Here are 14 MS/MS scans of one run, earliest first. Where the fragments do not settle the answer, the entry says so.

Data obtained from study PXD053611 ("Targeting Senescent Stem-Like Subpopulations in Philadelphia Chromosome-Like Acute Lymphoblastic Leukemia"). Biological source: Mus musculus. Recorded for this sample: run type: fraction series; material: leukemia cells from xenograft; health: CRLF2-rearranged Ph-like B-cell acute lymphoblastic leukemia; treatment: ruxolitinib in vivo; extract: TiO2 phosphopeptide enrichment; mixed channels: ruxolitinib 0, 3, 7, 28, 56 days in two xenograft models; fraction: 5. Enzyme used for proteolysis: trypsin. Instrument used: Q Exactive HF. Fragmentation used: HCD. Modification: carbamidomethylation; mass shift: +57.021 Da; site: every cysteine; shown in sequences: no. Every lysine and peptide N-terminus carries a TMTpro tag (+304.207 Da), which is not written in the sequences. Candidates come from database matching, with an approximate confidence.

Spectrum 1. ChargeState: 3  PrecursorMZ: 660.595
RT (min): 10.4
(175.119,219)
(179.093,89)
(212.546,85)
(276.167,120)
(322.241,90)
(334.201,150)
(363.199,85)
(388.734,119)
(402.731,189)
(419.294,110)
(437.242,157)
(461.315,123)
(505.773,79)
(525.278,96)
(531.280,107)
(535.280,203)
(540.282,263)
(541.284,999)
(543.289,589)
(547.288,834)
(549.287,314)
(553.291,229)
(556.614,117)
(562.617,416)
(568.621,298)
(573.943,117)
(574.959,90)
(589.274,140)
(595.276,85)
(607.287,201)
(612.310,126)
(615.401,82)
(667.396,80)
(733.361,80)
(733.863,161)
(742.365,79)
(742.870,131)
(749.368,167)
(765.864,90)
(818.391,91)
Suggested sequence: RHS(+79.97)HS(+79.97)HS(+79.97)PM(+15.99)STR (very weak)
Annotation:
(175.119,219) [y(1)]
(179.093,89) [?]
(212.546,85) [?]
(276.167,120) [y(2)]
(322.241,90) [?]
(334.201,150) [b(3)-98^2]
(363.199,85) [y(3)]
(388.734,119) [?]
(402.731,189) [b(4)-98^2]
(419.294,110) [?]
(437.242,157) [?]
(461.315,123) [b(1)]
(505.773,79) [?]
(525.278,96) [?]
(531.280,107) [?]
(535.280,203) [?]
(540.282,263) [?]
(541.284,999) [?]
(543.289,589) [y(5)-64]
(547.288,834) [?]
(549.287,314) [?]
(553.291,229) [?]
(556.614,117) [?]
(562.617,416) [?]
(568.621,298) [?]
(573.943,117) [?]
(574.959,90) [?]
(589.274,140) [y(5)-18]
(595.276,85) [?]
(607.287,201) [y(5)]
(612.310,126) [?]
(615.401,82) [?]
(667.396,80) [b(3)-98]
(733.361,80) [?]
(733.863,161) [?]
(742.365,79) [?]
(742.870,131) [?]
(749.368,167) [?]
(765.864,90) [?]
(818.391,91) [?]

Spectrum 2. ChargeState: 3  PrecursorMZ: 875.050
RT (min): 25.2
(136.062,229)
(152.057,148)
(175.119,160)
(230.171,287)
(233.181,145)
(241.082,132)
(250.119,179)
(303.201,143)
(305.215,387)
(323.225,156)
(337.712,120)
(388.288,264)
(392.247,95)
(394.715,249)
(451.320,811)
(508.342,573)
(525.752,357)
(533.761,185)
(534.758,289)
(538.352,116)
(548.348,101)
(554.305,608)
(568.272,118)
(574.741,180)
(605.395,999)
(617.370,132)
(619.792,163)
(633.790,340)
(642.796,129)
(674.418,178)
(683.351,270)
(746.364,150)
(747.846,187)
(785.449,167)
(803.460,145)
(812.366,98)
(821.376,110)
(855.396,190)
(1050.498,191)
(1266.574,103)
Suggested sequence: SRS(+79.97)TCGDSEVEEES(+79.97)PGK at M+1 (strong) or SRST(+79.97)CGDSEVEEES(+79.97)PGK at M+1 (very weak)
Localization is not certain.
PTMs: phosphorylation on S3 and phosphorylation on S14
Matched intensity: 55%
Source protein: Bromodomain-containing protein 1 (Brd1, G5E8P1)
Annotation (first sequence):
(136.062,229) [?]
(152.057,148) [?]
(175.119,160) [?]
(230.171,287) [?]
(233.181,145) [?]
(241.082,132) [?]
(250.119,179) [?]
(303.201,143) [y(3)^2]
(305.215,387) [whole tag]
(323.225,156) [?]
(337.712,120) [y(4)-98^2]
(388.288,264) [?]
(392.247,95) [b(1)]
(394.715,249) [?]
(451.320,811) [y(1)]
(508.342,573) [y(2)]
(525.752,357) [b(7)-98^2]
(533.761,185) [?]
(534.758,289) [?]
(538.352,116) [?]
(548.348,101) [b(2)]
(554.305,608) [?]
(568.272,118) [?]
(574.741,180) [b(7)^2]
(605.395,999) [y(3)]
(617.370,132) [b(3)-98]
(619.792,163) [?]
(633.790,340) [b(9)-98^2]
(642.796,129) [?]
(674.418,178) [y(4)-98]
(683.351,270) [?]
(746.364,150) [y(11)-98^2]
(747.846,187) [b(11)-98^2]
(785.449,167) [?]
(803.460,145) [y(5)-98]
(812.366,98) [b(12)-98^2]
(821.376,110) [?]
(855.396,190) [?]
(1050.498,191) [b(7)-98]
(1266.574,103) [b(9)-98]

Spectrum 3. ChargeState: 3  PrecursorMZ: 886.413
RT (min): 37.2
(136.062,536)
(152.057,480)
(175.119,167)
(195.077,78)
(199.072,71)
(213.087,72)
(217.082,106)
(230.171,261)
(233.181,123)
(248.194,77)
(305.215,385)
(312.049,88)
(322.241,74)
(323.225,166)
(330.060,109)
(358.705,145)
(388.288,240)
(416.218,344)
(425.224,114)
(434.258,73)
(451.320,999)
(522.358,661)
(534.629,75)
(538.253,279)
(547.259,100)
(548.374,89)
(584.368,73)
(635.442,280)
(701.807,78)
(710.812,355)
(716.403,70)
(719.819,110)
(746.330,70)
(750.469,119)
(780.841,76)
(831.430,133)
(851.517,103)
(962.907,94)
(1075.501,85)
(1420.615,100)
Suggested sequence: GRES(+79.97)DEDTEDASETDLAK at M+1 (very strong)
PTMs: phosphorylation on S4
Matched intensity: 56%
Source protein: Sin3 histone deacetylase corepressor complex component SDS3 (Suds3, Q8BR65)
Annotation:
(136.062,536) [?]
(152.057,480) [?]
(175.119,167) [?]
(195.077,78) [?]
(199.072,71) [internal-DT-18]
(213.087,72) [?]
(217.082,106) [internal-DT]
(230.171,261) [?]
(233.181,123) [?]
(248.194,77) [?]
(305.215,385) [whole tag]
(312.049,88) [?]
(322.241,74) [?]
(323.225,166) [?]
(330.060,109) [?]
(358.705,145) [b(4)-98^2]
(388.288,240) [?]
(416.218,344) [b(5)-98^2]
(425.224,114) [?]
(434.258,73) [?]
(451.320,999) [y(1)]
(522.358,661) [y(2)]
(534.629,75) [?]
(538.253,279) [b(7)-98^2]
(547.259,100) [?]
(548.374,89) [?]
(584.368,73) [?]
(635.442,280) [y(3)]
(701.807,78) [?]
(710.812,355) [b(10)-98^2]
(716.403,70) [b(4)-98]
(719.819,110) [?]
(746.330,70) [b(11)-98^2]
(750.469,119) [y(4)]
(780.841,76) [?]
(831.430,133) [b(5)-98]
(851.517,103) [y(5)]
(962.907,94) [?]
(1075.501,85) [b(7)-98]
(1420.615,100) [b(10)-98]

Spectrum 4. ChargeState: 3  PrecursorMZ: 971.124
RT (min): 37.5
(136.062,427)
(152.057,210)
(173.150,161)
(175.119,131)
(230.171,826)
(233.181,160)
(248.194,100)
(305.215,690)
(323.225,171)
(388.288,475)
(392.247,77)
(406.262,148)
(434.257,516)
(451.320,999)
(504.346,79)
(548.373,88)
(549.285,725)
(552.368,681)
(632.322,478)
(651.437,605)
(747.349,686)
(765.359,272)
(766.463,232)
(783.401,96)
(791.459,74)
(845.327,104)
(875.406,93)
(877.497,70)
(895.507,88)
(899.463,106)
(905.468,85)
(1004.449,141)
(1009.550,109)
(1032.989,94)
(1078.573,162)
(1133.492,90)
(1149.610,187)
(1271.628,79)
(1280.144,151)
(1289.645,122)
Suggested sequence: EDT(+79.97)DQEEKAS(+79.97)NEDVTK at M+1 (strong)
PTMs: phosphorylation on T3 and phosphorylation on S10
Matched intensity: 65%
Source protein: PC4 and SFRS1-interacting protein (Psip1, Q99JF8)
Annotation:
(136.062,427) [?]
(152.057,210) [?]
(173.150,161) [?]
(175.119,131) [?]
(230.171,826) [?]
(233.181,160) [?]
(248.194,100) [?]
(305.215,690) [whole tag]
(323.225,171) [?]
(388.288,475) [?]
(392.247,77) [?]
(406.262,148) [a(1)]
(434.257,516) [b(1)]
(451.320,999) [y(1)]
(504.346,79) [internal-KA]
(548.373,88) [?]
(549.285,725) [b(2)]
(552.368,681) [y(2)]
(632.322,478) [b(3)-98]
(651.437,605) [y(3)]
(747.349,686) [b(4)-98]
(765.359,272) [?]
(766.463,232) [y(4)]
(783.401,96) [b(8)-98^2]
(791.459,74) [y(9)-98^2]
(845.327,104) [b(4)]
(875.406,93) [b(5)-98]
(877.497,70) [y(5)-18]
(895.507,88) [y(5)]
(899.463,106) [?]
(905.468,85) [?]
(1004.449,141) [b(6)-98]
(1009.550,109) [y(6)]
(1032.989,94) [?]
(1078.573,162) [y(7)-98]
(1133.492,90) [b(7)-98]
(1149.610,187) [y(8)-98]
(1271.628,79) [?]
(1280.144,151) [?]
(1289.645,122) [?]

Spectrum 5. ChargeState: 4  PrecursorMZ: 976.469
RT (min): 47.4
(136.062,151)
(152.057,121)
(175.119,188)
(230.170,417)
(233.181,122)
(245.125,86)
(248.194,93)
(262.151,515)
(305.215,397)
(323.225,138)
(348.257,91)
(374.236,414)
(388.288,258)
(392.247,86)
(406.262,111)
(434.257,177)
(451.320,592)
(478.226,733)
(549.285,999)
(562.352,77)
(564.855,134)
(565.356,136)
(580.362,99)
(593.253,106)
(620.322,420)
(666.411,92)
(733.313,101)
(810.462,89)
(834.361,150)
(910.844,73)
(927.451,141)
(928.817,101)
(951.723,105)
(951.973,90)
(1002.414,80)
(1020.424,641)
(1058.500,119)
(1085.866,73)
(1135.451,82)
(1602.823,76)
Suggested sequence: EDAPPEDKESESEAKLDGETAS(+79.97)DSESR at M+2 (moderate) or EDAPPEDKESESEAKLDGET(+79.97)ASDSESR at M+2 (very weak)
Localization is not certain.
Source protein: Phosphatidate cytidylyltransferase 2 (Cds2, Q99L43)
Annotation (first sequence):
(136.062,151) [?]
(152.057,121) [?]
(175.119,188) [y(1)]
(230.170,417) [?]
(233.181,122) [?]
(245.125,86) [y(2)-17]
(248.194,93) [?]
(262.151,515) [y(2)]
(305.215,397) [whole tag]
(323.225,138) [?]
(348.257,91) [?]
(374.236,414) [?]
(388.288,258) [?]
(392.247,86) [?]
(406.262,111) [a(1)]
(434.257,177) [b(1)]
(451.320,592) [?]
(478.226,733) [y(4)]
(549.285,999) [b(2)]
(562.352,77) [internal-KE]
(564.855,134) [?]
(565.356,136) [?]
(580.362,99) [?]
(593.253,106) [y(5)]
(620.322,420) [b(3)]
(666.411,92) [?]
(733.313,101) [y(7)-98]
(810.462,89) [?]
(834.361,150) [y(8)-98]
(910.844,73) [?]
(927.451,141) [?]
(928.817,101) [?]
(951.723,105) [?]
(951.973,90) [?]
(1002.414,80) [?]
(1020.424,641) [y(10)-98]
(1058.500,119) [b(7)]
(1085.866,73) [?]
(1135.451,82) [y(11)-98]
(1602.823,76) [b(9)-17]

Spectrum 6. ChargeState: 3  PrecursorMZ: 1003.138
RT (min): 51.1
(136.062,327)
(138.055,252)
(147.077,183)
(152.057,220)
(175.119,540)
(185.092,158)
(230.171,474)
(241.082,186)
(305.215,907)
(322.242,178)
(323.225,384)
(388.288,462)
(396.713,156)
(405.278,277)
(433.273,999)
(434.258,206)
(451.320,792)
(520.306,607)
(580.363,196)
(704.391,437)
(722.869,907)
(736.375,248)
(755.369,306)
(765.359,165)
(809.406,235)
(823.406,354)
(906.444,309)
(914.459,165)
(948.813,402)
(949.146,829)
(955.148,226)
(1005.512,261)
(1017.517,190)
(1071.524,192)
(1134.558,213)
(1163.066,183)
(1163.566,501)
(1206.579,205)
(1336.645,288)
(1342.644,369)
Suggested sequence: QSPSPSEVSQS(+79.97)PGREVM(+15.99)SYAQAQR at M+1 (weak) or QSPSPSEVS(+79.97)QSPGREVM(+15.99)SYAQAQR at M+1 (very weak) or QSPSPSEVSQS(+79.97)P(+15.99)GREVMSYAQAQR at M+1 (very weak) or QSPSPS(+79.97)EVSQSPGREVM(+15.99)SYAQAQR at M+1 (very weak)
Localization is not certain.
Source protein: Peregrin (Brpf1, B2RRD7)
Annotation (first sequence):
(136.062,327) [?]
(138.055,252) [?]
(147.077,183) [?]
(152.057,220) [?]
(175.119,540) [y(1)]
(185.092,158) [?]
(230.171,474) [?]
(241.082,186) [?]
(305.215,907) [whole tag]
(322.242,178) [?]
(323.225,384) [?]
(388.288,462) [?]
(396.713,156) [?]
(405.278,277) [a(1)]
(433.273,999) [b(1)]
(434.258,206) [?]
(451.320,792) [?]
(520.306,607) [b(2)]
(580.363,196) [?]
(704.391,437) [b(4)]
(722.869,907) [?]
(736.375,248) [y(6)]
(755.369,306) [?]
(765.359,165) [?]
(809.406,235) [?]
(823.406,354) [y(7)]
(906.444,309) [y(8)-64]
(914.459,165) [?]
(948.813,402) [?]
(949.146,829) [?]
(955.148,226) [?]
(1005.512,261) [y(9)-64]
(1017.517,190) [b(7)]
(1071.524,192) [?]
(1134.558,213) [y(10)-64]
(1163.066,183) [?]
(1163.566,501) [?]
(1206.579,205) [?]
(1336.645,288) [y(11)-18]
(1342.644,369) [?]

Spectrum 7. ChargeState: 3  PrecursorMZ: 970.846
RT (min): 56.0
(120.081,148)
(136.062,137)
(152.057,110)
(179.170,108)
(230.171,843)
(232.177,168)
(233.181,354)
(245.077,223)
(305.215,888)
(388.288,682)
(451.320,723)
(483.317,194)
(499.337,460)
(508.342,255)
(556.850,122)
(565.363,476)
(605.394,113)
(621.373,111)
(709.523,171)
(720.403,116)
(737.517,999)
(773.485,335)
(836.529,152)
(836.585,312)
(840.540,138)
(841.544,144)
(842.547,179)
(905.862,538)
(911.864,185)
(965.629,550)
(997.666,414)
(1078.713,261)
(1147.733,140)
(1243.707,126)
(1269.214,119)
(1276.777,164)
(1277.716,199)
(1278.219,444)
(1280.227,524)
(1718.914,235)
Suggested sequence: DIKEM(+15.99)S(+79.97)EEMDKNK at M+1 (very weak) or DIKEMS(+79.97)EEM(+15.99)DKNK at M+1 (very weak)
Localization is not certain.
Annotation (first sequence):
(120.081,148) [?]
(136.062,137) [?]
(152.057,110) [?]
(179.170,108) [?]
(230.171,843) [?]
(232.177,168) [?]
(233.181,354) [?]
(245.077,223) [?]
(305.215,888) [whole tag]
(388.288,682) [?]
(451.320,723) [y(1)]
(483.317,194) [b(3)^2]
(499.337,460) [y(3)^2]
(508.342,255) [?]
(556.850,122) [y(4)^2]
(565.363,476) [y(2)]
(605.394,113) [?]
(621.373,111) [?]
(709.523,171) [?]
(720.403,116) [?]
(737.517,999) [?]
(773.485,335) [?]
(836.529,152) [?]
(836.585,312) [?]
(840.540,138) [?]
(841.544,144) [?]
(842.547,179) [?]
(905.862,538) [?]
(911.864,185) [?]
(965.629,550) [b(3)]
(997.666,414) [y(3)]
(1078.713,261) [?]
(1147.733,140) [?]
(1243.707,126) [?]
(1269.214,119) [?]
(1276.777,164) [?]
(1277.716,199) [?]
(1278.219,444) [?]
(1280.227,524) [?]
(1718.914,235) [?]

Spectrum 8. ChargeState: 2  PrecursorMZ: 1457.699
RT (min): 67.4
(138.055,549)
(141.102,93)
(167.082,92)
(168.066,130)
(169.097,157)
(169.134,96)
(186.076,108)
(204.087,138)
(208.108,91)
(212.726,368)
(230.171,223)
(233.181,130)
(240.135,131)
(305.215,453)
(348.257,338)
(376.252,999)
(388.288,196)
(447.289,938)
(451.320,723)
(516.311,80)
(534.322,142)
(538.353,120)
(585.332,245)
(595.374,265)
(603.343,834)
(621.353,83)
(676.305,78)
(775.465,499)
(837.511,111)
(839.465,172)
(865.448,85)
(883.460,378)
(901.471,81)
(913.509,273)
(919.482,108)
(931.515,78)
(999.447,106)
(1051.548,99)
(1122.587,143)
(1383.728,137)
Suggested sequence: AASSPSNPAALPVAS(+79.97)DSS(+79.97)PM(+15.99)GSK at M+1 (very weak) or AASSPS(+79.97)NPAALPVASDSS(+79.97)PM(+15.99)GSK at M+1 (very weak) or AASSPSNPAALPVASDS(+79.97)S(+79.97)PM(+15.99)GSK at M+1 (very weak) or AASS(+79.97)PSNPAALPVASDSS(+79.97)PM(+15.99)GSK at M+1 (very weak)
Localization is not certain.
Annotation (first sequence):
(138.055,549) [?]
(141.102,93) [internal-PA-28]
(167.082,92) [?]
(168.066,130) [?]
(169.097,157) [internal-PA]
(169.134,96) [?]
(186.076,108) [?]
(204.087,138) [?]
(208.108,91) [?]
(212.726,368) [?]
(230.171,223) [?]
(233.181,130) [?]
(240.135,131) [internal-PAA]
(305.215,453) [whole tag]
(348.257,338) [a(1)]
(376.252,999) [b(1)]
(388.288,196) [?]
(447.289,938) [b(2)]
(451.320,723) [y(1)]
(516.311,80) [b(3)-18]
(534.322,142) [b(3)]
(538.353,120) [y(2)]
(585.332,245) [?]
(595.374,265) [y(3)]
(603.343,834) [b(4)-18]
(621.353,83) [b(4)]
(676.305,78) [?]
(775.465,499) [y(5)-64]
(837.511,111) [?]
(839.465,172) [y(5)]
(865.448,85) [?]
(883.460,378) [?]
(901.471,81) [b(7)-18]
(913.509,273) [?]
(919.482,108) [b(7)]
(931.515,78) [?]
(999.447,106) [?]
(1051.548,99) [?]
(1122.587,143) [?]
(1383.728,137) [?]

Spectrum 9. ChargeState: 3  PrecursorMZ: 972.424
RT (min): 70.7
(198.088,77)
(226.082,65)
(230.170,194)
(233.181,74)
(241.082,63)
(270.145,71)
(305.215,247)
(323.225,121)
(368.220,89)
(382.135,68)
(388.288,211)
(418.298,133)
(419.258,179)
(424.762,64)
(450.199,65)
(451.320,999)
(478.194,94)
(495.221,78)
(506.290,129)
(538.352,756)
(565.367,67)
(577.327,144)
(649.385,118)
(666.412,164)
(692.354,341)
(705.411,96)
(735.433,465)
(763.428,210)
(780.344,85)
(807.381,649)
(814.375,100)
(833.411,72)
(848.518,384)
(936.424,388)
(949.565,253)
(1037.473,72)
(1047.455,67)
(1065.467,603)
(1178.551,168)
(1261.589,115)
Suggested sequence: NSADDEELT(+79.97)NDS(+79.97)LTLS(+79.97)QSK (strong)
PTMs: phosphorylation on T9, phosphorylation on S12 and phosphorylation on S16
Matched intensity: 79%
Source protein: PHD finger protein 14 (Phf14, Q9D4H9)
Annotation:
(198.088,77) [?]
(226.082,65) [?]
(230.170,194) [?]
(233.181,74) [?]
(241.082,63) [?]
(270.145,71) [?]
(305.215,247) [whole tag]
(323.225,121) [?]
(368.220,89) [y(4)-98^2]
(382.135,68) [internal-S(+79.97)LT]
(388.288,211) [?]
(418.298,133) [?]
(419.258,179) [b(1)]
(424.762,64) [y(5)-98^2]
(450.199,65) [?]
(451.320,999) [y(1)]
(478.194,94) [?]
(495.221,78) [internal-S(+79.97)LTL]
(506.290,129) [b(2)]
(538.352,756) [y(2)]
(565.367,67) [?]
(577.327,144) [b(3)]
(649.385,118) [y(3)-17]
(666.412,164) [y(3)]
(692.354,341) [b(4)]
(705.411,96) [?]
(735.433,465) [y(4)-98]
(763.428,210) [?]
(780.344,85) [?]
(807.381,649) [b(5)]
(814.375,100) [?]
(833.411,72) [y(4)]
(848.518,384) [y(5)-98]
(936.424,388) [b(6)]
(949.565,253) [y(6)-98]
(1037.473,72) [a(7)]
(1047.455,67) [b(7)-18]
(1065.467,603) [b(7)]
(1178.551,168) [b(8)]
(1261.589,115) [b(9)-98]

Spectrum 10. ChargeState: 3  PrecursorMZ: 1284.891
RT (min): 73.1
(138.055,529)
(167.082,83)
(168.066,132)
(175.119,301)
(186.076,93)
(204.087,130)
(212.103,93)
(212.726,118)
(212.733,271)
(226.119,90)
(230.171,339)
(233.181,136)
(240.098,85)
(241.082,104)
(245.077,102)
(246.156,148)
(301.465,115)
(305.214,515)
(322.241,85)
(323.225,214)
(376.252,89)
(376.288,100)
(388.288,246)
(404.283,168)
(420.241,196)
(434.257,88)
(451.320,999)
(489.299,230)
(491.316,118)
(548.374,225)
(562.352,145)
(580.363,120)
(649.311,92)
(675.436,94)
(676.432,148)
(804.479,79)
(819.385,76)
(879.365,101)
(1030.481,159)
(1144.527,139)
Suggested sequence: DNDDDQS(+79.97)DKGTYT(+79.97)IELENPNSEEVEAR at M+1 (very weak) or DNDDDQ(+0.98)S(+79.97)DKGT(+79.97)YTIELENPNSEEVEAR (very weak) or DNDDDQS(+79.97)DKGT(+79.97)YTIELENPNSEEVEAR at M+1 (very weak) or DNDDDQS(+79.97)DKGTY(+79.97)TIELENPNSEEVEAR at M+1 (very weak)
Annotation (first sequence):
(138.055,529) [?]
(167.082,83) [?]
(168.066,132) [?]
(175.119,301) [y(1)]
(186.076,93) [?]
(204.087,130) [?]
(212.103,93) [?]
(212.726,118) [?]
(212.733,271) [?]
(226.119,90) [?]
(230.171,339) [?]
(233.181,136) [?]
(240.098,85) [?]
(241.082,104) [?]
(245.077,102) [?]
(246.156,148) [y(2)]
(301.465,115) [?]
(305.214,515) [whole tag]
(322.241,85) [?]
(323.225,214) [?]
(376.252,89) [?]
(376.288,100) [?]
(388.288,246) [?]
(404.283,168) [?]
(420.241,196) [b(1)]
(434.257,88) [?]
(451.320,999) [?]
(489.299,230) [?]
(491.316,118) [?]
(548.374,225) [?]
(562.352,145) [?]
(580.363,120) [?]
(649.311,92) [b(3)]
(675.436,94) [?]
(676.432,148) [?]
(804.479,79) [?]
(819.385,76) [y(7)]
(879.365,101) [b(5)]
(1030.481,159) [y(9)]
(1144.527,139) [y(10)]

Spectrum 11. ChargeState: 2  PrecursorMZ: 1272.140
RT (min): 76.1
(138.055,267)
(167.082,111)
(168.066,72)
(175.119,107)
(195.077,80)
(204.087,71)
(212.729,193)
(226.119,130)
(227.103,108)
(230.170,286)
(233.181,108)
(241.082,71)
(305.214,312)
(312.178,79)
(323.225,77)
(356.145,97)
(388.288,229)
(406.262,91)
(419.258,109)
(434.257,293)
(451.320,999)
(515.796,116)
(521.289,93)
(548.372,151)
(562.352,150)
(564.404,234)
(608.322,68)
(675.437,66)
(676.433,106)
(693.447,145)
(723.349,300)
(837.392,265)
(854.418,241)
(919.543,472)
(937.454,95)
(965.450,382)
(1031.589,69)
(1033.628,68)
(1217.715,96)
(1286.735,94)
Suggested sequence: ESSDNQPPS(+79.97)PSLPEELK at M+1 (moderate) or ESSDNQPPSPS(+79.97)LPEELK at M+1 (very weak)
Localization is not certain.
Source protein: Capping protein-inhibiting regulator of actin dynamics (Cracd, Q5PR69)
Annotation (first sequence):
(138.055,267) [?]
(167.082,111) [?]
(168.066,72) [?]
(175.119,107) [?]
(195.077,80) [?]
(204.087,71) [?]
(212.729,193) [?]
(226.119,130) [internal-QP]
(227.103,108) [internal-PE]
(230.170,286) [?]
(233.181,108) [?]
(241.082,71) [?]
(305.214,312) [whole tag]
(312.178,79) [?]
(323.225,77) [?]
(356.145,97) [internal-PEE]
(388.288,229) [?]
(406.262,91) [a(1)]
(419.258,109) [?]
(434.257,293) [b(1)]
(451.320,999) [y(1)]
(515.796,116) [?]
(521.289,93) [b(2)]
(548.372,151) [?]
(562.352,150) [?]
(564.404,234) [y(2)]
(608.322,68) [b(3)]
(675.437,66) [y(3)-18]
(676.433,106) [?]
(693.447,145) [y(3)]
(723.349,300) [b(4)]
(837.392,265) [b(5)]
(854.418,241) [?]
(919.543,472) [y(5)]
(937.454,95) [a(6)]
(965.450,382) [b(6)]
(1031.589,69) [?]
(1033.628,68) [?]
(1217.715,96) [?]
(1286.735,94) [?]

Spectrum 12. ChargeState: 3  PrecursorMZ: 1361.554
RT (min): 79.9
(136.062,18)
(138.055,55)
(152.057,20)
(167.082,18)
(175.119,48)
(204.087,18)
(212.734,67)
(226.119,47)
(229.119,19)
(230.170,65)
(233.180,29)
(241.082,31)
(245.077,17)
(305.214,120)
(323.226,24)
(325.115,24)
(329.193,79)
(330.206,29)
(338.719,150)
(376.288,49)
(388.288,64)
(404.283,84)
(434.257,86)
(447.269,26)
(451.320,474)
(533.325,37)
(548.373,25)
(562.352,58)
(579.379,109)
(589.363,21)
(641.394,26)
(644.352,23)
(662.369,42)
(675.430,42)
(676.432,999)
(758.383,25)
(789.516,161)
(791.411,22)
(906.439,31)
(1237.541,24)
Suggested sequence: EVEEDSEDEEMSEDEDDS(+79.97)S(+79.97)GEEEVVIPQK at M+1 (very weak) or EVEEDSEDEEMS(+79.97)EDEDDS(+79.97)SGEEEVVIPQK at M+1 (very weak) or EVEEDSEDEEMS(+79.97)EDEDDSS(+79.97)GEEEVVIPQK at M+1 (very weak) or EVEEDS(+79.97)EDEEMSEDEDDS(+79.97)SGEEEVVIPQK at M+1 (very weak)
Localization is not certain.
Annotation (first sequence):
(136.062,18) [?]
(138.055,55) [?]
(152.057,20) [?]
(167.082,18) [?]
(175.119,48) [?]
(204.087,18) [?]
(212.734,67) [?]
(226.119,47) [internal-PQ]
(229.119,19) [internal-VE]
(230.170,65) [?]
(233.180,29) [?]
(241.082,31) [?]
(245.077,17) [internal-ED]
(305.214,120) [whole tag]
(323.226,24) [?]
(325.115,24) [?]
(329.193,79) [?]
(330.206,29) [y(3)-17^2]
(338.719,150) [y(3)^2]
(376.288,49) [?]
(388.288,64) [?]
(404.283,84) [?]
(434.257,86) [b(1)]
(447.269,26) [?]
(451.320,474) [y(1)]
(533.325,37) [b(2)]
(548.373,25) [?]
(562.352,58) [y(2)-17]
(579.379,109) [y(2)]
(589.363,21) [?]
(641.394,26) [?]
(644.352,23) [b(3)-18]
(662.369,42) [b(3)]
(675.430,42) [?]
(676.432,999) [y(3)]
(758.383,25) [?]
(789.516,161) [y(4)]
(791.411,22) [b(4)]
(906.439,31) [b(5)]
(1237.541,24) [b(8)]

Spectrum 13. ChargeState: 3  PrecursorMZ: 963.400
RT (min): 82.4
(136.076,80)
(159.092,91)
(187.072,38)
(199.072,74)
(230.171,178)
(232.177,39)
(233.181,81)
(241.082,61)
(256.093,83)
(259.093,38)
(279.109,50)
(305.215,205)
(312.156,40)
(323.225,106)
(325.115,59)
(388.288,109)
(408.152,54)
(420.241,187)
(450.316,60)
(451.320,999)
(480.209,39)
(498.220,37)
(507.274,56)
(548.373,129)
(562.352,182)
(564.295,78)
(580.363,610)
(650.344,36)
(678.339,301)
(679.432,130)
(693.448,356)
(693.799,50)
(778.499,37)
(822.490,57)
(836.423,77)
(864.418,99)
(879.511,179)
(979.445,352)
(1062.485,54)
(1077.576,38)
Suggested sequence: DSGNWDTS(+79.97)GS(+79.97)ELS(+79.97)EGELEK (weak) or DSGNWDT(+79.97)S(+79.97)GSELS(+79.97)EGELEK (very weak) or DSGNWDT(+79.97)SGS(+79.97)ELS(+79.97)EGELEK (very weak) or DSGNWDT(+79.97)S(+79.97)GS(+79.97)ELSEGELEK (very weak)
Localization is not certain.
Source protein: Pre-mRNA-processing factor 40 homolog A (Prpf40a, Q9R1C7)
Annotation (first sequence):
(136.076,80) [?]
(159.092,91) [imm. W]
(187.072,38) [internal-EG]
(199.072,74) [?]
(230.171,178) [?]
(232.177,39) [?]
(233.181,81) [?]
(241.082,61) [?]
(256.093,83) [?]
(259.093,38) [?]
(279.109,50) [?]
(305.215,205) [whole tag]
(312.156,40) [?]
(323.225,106) [?]
(325.115,59) [?]
(388.288,109) [?]
(408.152,54) [?]
(420.241,187) [b(1)]
(450.316,60) [?]
(451.320,999) [y(1)]
(480.209,39) [?]
(498.220,37) [?]
(507.274,56) [b(2)]
(548.373,129) [?]
(562.352,182) [y(2)-18]
(564.295,78) [b(3)]
(580.363,610) [y(2)]
(650.344,36) [a(4)]
(678.339,301) [b(4)]
(679.432,130) [?]
(693.448,356) [y(3)]
(693.799,50) [?]
(778.499,37) [?]
(822.490,57) [y(4)]
(836.423,77) [a(5)]
(864.418,99) [b(5)]
(879.511,179) [y(5)]
(979.445,352) [b(6)]
(1062.485,54) [b(7)-18]
(1077.576,38) [y(7)-98]

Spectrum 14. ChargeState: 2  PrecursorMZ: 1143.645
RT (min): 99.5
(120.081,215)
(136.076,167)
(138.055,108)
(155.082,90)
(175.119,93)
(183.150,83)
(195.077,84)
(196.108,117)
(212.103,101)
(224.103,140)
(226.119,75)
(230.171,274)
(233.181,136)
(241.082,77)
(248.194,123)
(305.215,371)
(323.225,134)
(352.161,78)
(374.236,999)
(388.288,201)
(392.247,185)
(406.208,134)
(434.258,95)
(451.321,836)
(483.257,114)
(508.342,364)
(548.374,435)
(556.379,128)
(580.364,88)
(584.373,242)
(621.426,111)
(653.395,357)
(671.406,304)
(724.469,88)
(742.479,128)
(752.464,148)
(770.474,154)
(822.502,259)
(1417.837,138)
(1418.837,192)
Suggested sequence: S(+79.97)PISVPGGSALISNLGK at M+1 (strong) or SPIS(+79.97)VPGGSALISNLGK at M+1 (very weak)
Localization is not certain.
PTMs: phosphorylation on S1
Matched intensity: 39%
Source protein: Host cell factor 1 (Hcfc1, Q61191)
Annotation (first sequence):
(120.081,215) [?]
(136.076,167) [?]
(138.055,108) [?]
(155.082,90) [?]
(175.119,93) [?]
(183.150,83) [?]
(195.077,84) [?]
(196.108,117) [?]
(212.103,101) [internal-PGG]
(224.103,140) [?]
(226.119,75) [?]
(230.171,274) [?]
(233.181,136) [?]
(241.082,77) [?]
(248.194,123) [?]
(305.215,371) [whole tag]
(323.225,134) [?]
(352.161,78) [?]
(374.236,999) [?]
(388.288,201) [?]
(392.247,185) [?]
(406.208,134) [?]
(434.258,95) [?]
(451.321,836) [y(1)]
(483.257,114) [internal-PGGSAL]
(508.342,364) [y(2)]
(548.374,435) [?]
(556.379,128) [?]
(580.364,88) [?]
(584.373,242) [b(3)-98]
(621.426,111) [y(3)]
(653.395,357) [?]
(671.406,304) [b(4)-98]
(724.469,88) [?]
(742.479,128) [?]
(752.464,148) [?]
(770.474,154) [b(5)-98]
(822.502,259) [y(5)]
(1417.837,138) [y(12)]
(1418.837,192) [y(12) isotope]